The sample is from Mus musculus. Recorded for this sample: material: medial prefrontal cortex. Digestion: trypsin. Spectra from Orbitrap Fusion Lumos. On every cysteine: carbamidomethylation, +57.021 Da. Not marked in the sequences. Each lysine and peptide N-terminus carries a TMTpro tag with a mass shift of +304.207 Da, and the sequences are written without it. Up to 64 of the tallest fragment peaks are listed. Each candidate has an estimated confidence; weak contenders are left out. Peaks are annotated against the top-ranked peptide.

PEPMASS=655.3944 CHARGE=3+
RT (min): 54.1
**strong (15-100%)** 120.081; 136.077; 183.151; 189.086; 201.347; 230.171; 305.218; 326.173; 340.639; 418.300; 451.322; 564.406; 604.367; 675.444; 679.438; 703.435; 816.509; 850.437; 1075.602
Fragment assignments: 305.22 (whole tag), 326.17 (int(DPL)), 418.30 (b1), 451.32 (y1), 564.41 (y2), 604.37 (b3), 675.44 (a4), 679.44 (y3), 703.44 (b4), 816.51 (b5), 1075.60 (b8)
What it could be:
1) IEGVLSGDPLDLK (0.99)
Modifications: only the fixed ones | Calculated monoisotopic mass: 1963.1487 Da | Precursor mass error: +6.5 ppm | Bond coverage: 8 of 12 | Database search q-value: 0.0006 | Source protein: Polyamine-transporting ATPase 13A3 (Atp13a3, Q5XF89)